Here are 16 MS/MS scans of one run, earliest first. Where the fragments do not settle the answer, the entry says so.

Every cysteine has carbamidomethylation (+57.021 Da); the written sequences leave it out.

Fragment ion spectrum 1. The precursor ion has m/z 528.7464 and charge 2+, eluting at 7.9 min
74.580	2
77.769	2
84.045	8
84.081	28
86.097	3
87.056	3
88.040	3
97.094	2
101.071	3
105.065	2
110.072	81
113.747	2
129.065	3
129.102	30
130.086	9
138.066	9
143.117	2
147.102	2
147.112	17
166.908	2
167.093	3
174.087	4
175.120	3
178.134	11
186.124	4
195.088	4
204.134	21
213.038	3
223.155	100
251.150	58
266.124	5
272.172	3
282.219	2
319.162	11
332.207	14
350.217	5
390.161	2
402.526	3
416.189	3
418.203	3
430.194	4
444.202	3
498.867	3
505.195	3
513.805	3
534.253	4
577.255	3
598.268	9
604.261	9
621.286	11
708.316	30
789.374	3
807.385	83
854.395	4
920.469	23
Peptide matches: no reliable match

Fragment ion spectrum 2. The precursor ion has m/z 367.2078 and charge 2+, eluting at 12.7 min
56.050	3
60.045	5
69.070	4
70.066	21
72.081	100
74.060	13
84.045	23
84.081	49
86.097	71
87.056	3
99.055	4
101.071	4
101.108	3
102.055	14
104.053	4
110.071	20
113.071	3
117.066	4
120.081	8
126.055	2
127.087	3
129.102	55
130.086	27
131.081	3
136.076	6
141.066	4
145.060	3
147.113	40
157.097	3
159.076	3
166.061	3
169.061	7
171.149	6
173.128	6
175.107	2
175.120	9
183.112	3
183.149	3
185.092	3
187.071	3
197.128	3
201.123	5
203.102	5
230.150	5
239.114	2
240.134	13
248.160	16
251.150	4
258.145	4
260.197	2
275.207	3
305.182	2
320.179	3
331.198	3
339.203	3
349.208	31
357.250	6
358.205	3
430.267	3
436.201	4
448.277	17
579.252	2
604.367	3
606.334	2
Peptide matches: {"EGVVTTK": 0.95}
Precursor error: -1.0 ppm; Cleavages seen: 6 of 6; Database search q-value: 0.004; Protein match: oxoglutarate dehydrogenase (succinyl-transferring) (MEDL_47223, A0A8S3TLU8); Residues the ladder does not order: none
Fragment assignments: 72.081 imm V | 74.060 imm T | 84.045 imm E-H2O | 84.081 imm K-NH3 | 101.108 imm K | 102.055 a1+ | 129.102 y1-H2O+ | 130.086 y1-NH3+ | 147.113 y1+ | 157.097 int GV | 159.076 a2+ | 169.061 b2-H2O+ | 173.128 int VT-CO | 175.107 int TT-CO | 183.112 int VT-H2O | 185.092 int TT-H2O | 187.071 b2+ | 201.123 int VT | 203.102 int TT | 230.150 y2-H2O+ | 248.160 y2+ | 258.145 a3+ | 331.198 y3-H2O+ | 349.208 y3+ | 358.205 prec-H2O++ | 430.267 y4-H2O+ | 448.277 y4+ | 604.367 y6+

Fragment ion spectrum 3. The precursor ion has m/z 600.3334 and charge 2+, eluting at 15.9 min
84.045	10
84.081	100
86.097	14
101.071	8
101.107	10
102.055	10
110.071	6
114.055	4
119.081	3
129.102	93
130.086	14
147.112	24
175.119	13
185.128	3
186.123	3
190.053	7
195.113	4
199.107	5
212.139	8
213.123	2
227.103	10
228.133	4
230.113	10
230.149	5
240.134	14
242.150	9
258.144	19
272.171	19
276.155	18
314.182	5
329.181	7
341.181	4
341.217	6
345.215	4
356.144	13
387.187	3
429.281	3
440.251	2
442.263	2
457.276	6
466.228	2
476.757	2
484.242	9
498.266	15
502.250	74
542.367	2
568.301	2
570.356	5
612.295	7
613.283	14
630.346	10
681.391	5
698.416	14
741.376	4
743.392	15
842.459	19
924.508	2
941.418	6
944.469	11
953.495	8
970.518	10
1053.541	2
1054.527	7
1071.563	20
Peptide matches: {"KTQNGPWLQK": 0.70, "something unlisted": 0.30}
Fragment assignments: 84.045 imm Q-NH3 | 84.081 imm K-NH3 | 86.097 imm L/I | 101.071 imm Q | 101.107 a1+ | 129.102 y1-H2O+ | 130.086 y1-NH3+ | 147.112 y1+ | 212.139 b2-H2O+ | 213.123 b2-NH3+ | 230.149 b2+ | 258.144 y2-NH3+ | 341.181 b3-NH3+ | 842.459 y7+ | 953.495 y8-NH3+ | 970.518 y8+ | 1053.541 b9+ | 1054.527 y9-NH3+ | 1071.563 y9+

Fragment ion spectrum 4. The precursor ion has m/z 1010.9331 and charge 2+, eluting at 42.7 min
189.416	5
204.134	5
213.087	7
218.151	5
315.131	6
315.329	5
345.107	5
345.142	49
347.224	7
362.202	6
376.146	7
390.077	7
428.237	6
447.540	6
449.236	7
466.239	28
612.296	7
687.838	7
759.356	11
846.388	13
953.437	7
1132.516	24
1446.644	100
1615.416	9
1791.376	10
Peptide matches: no peptide assigned

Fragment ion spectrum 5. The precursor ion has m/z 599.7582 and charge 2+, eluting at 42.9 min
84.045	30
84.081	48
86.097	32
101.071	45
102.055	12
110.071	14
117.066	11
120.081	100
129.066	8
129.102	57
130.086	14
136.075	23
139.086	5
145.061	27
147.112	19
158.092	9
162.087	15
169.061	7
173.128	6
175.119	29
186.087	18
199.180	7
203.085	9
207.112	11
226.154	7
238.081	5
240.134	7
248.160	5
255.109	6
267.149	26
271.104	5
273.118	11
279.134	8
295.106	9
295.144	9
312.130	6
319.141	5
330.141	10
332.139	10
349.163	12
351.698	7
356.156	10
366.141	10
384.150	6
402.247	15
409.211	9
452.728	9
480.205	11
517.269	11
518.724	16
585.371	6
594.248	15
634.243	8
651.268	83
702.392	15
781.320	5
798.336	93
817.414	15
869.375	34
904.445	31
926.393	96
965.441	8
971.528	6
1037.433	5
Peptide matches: no confident match

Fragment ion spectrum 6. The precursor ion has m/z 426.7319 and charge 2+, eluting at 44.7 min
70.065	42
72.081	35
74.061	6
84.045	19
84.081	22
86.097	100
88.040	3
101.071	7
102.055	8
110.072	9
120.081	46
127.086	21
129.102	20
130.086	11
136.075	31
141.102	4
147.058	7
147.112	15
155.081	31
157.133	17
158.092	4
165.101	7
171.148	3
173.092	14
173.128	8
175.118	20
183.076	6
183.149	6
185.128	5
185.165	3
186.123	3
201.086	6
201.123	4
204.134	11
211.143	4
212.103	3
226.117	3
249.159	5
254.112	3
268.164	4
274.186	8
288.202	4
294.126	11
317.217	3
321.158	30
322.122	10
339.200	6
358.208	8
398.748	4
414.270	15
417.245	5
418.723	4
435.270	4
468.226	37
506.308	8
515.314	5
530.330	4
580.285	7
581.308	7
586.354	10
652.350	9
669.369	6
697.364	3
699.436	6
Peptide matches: not identified

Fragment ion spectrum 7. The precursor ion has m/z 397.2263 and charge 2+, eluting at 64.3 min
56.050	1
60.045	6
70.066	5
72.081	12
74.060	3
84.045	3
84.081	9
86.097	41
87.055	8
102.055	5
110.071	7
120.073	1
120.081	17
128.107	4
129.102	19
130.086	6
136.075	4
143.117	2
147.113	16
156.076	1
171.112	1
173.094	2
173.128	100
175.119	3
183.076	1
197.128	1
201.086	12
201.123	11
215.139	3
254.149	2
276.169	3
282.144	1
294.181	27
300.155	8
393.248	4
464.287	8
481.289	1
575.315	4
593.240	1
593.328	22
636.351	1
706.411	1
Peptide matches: {"SLEAVFK": 0.95}
Precursor error: -0.1 ppm; Cleavages seen: 6 of 6; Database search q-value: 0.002; Residues the ladder does not order: none
Fragment assignments: 60.045 a1+ | 72.081 imm V | 84.045 imm E-H2O | 84.081 imm K-NH3 | 86.097 imm L/I | 102.055 imm E | 120.081 imm F | 129.102 y1-H2O+ | 130.086 y1-NH3+ | 143.117 int AV-CO | 147.113 y1+ | 171.112 int AV | 173.094 int EA-CO | 173.128 a2+ | 183.076 int EA-H2O | 201.086 int EA | 201.123 b2+ | 276.169 y2-H2O+ | 282.144 int EAV-H2O | 294.181 y2+ | 300.155 int EAV | 393.248 y3+ | 464.287 y4+ | 575.315 y5-H2O+ | 593.328 y5+ | 706.411 y6+

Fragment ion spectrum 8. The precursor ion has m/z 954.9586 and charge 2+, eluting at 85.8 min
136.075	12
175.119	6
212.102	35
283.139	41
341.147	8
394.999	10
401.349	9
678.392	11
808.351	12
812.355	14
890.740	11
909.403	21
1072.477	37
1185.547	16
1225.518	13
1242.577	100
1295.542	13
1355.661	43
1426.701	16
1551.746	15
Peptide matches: no confident match

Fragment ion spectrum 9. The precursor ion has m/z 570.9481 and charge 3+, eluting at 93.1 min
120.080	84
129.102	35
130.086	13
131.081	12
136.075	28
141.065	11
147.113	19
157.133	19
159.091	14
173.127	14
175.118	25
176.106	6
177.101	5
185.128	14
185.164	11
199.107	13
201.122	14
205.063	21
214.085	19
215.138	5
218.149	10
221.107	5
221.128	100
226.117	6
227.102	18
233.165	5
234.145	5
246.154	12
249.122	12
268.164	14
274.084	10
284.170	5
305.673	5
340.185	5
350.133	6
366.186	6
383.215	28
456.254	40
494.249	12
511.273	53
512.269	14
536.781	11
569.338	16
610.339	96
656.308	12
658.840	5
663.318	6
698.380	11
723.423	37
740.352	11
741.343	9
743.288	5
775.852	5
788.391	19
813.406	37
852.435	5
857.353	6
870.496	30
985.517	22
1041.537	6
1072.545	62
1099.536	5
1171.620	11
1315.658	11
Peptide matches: none found

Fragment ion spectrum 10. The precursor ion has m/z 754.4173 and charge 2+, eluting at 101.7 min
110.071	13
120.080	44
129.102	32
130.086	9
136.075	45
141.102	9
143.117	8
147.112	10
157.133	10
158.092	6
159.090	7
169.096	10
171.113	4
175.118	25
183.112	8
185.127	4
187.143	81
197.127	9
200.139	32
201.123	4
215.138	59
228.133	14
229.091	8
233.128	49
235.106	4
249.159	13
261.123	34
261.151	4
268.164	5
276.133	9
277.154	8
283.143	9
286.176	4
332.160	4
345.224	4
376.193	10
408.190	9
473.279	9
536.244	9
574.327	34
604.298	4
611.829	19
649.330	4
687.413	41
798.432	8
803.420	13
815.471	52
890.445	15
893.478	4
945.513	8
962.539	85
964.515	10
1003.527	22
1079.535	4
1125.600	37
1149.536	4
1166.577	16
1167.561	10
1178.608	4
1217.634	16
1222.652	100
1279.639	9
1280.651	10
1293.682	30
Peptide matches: no reliable match

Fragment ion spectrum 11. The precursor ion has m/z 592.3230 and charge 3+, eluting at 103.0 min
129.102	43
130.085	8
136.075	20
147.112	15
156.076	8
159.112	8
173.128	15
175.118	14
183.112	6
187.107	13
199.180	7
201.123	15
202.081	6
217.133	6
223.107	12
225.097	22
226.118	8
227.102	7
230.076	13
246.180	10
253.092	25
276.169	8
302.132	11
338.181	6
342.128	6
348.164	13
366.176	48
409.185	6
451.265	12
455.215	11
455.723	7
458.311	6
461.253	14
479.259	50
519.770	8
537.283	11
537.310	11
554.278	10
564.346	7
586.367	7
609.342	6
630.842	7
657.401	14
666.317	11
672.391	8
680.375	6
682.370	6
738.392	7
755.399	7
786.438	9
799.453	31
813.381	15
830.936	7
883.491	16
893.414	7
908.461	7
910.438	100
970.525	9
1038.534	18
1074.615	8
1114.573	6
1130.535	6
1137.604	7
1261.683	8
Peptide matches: unknown

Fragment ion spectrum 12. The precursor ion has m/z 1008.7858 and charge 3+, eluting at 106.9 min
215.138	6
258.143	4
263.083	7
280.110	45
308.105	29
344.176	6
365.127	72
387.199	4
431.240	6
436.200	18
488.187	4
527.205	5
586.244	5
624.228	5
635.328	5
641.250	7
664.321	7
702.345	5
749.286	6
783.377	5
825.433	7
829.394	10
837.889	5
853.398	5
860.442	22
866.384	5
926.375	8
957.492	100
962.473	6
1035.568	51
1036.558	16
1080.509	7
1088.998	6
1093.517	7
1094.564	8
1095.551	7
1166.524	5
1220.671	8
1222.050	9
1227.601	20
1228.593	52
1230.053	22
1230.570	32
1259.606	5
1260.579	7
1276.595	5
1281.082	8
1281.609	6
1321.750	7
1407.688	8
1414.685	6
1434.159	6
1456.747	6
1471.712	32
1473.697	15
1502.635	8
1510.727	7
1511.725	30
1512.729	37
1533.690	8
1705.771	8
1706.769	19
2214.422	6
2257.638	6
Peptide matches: none found

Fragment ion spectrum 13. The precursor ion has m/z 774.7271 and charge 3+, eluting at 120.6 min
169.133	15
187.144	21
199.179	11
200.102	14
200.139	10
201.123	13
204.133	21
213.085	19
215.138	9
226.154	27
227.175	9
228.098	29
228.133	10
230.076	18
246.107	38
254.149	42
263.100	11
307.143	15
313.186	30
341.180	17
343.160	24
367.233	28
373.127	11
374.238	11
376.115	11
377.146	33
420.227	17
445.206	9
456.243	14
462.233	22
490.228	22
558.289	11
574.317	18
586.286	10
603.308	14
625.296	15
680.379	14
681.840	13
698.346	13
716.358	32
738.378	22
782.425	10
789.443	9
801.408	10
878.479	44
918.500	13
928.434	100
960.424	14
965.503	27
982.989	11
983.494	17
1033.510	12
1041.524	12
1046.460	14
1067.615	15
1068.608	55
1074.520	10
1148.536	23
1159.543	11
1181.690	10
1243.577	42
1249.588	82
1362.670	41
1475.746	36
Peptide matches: unknown

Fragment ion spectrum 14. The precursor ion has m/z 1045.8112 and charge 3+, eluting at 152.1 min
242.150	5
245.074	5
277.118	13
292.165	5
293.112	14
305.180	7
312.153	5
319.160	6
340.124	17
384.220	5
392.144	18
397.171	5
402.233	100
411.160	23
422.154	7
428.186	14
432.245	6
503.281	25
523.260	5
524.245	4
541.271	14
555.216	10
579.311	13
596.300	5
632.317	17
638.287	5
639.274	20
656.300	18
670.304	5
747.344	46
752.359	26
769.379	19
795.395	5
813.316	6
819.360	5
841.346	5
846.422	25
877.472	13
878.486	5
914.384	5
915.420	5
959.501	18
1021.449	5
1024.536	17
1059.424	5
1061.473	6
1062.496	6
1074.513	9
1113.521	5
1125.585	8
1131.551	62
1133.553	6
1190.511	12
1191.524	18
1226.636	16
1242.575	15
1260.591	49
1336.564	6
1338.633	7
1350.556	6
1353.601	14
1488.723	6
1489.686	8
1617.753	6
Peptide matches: unassigned

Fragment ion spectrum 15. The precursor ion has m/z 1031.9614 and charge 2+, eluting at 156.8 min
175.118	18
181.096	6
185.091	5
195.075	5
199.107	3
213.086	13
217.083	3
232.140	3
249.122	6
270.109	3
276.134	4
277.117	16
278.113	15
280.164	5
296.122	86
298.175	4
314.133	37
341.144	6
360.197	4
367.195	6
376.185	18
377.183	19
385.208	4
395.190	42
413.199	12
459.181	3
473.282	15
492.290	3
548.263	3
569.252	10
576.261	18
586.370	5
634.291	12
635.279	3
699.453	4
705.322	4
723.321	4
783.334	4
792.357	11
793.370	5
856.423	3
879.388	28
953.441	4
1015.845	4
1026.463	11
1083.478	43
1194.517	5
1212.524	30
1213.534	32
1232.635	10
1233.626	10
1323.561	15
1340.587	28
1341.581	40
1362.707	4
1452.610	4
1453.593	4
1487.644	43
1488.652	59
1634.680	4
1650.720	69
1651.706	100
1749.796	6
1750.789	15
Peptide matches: no confident match

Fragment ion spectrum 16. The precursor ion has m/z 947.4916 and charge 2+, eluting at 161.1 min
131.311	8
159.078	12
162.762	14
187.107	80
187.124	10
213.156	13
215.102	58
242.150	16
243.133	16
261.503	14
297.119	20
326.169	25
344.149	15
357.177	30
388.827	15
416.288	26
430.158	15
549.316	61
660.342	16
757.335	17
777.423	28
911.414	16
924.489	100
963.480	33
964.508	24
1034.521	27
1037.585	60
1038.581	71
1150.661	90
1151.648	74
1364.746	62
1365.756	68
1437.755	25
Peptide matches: no peptide assigned
Several fragments fit a peptide of similar m/z: DVEGQDVLLFIDNIFR [z=2] - 215.102 b2+ | 549.316 y4+ | 777.423 y6+ | 924.489 y7+ | 1037.585 y8+ | 1150.661 y9+

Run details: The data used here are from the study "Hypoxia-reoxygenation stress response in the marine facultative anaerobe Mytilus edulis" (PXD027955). The specimen is from Mytilus edulis. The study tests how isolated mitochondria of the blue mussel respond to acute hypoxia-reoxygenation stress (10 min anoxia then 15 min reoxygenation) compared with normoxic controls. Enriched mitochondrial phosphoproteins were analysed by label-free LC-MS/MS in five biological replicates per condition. Experimental condition: material: digestive gland mitochondria; extract: phosphoprotein enrichment; treatment: hypoxia-reoxygenation (10 min anoxia, 15 min reoxygenation). Cleavage enzyme: trypsin. Spectrometer: Q Exactive.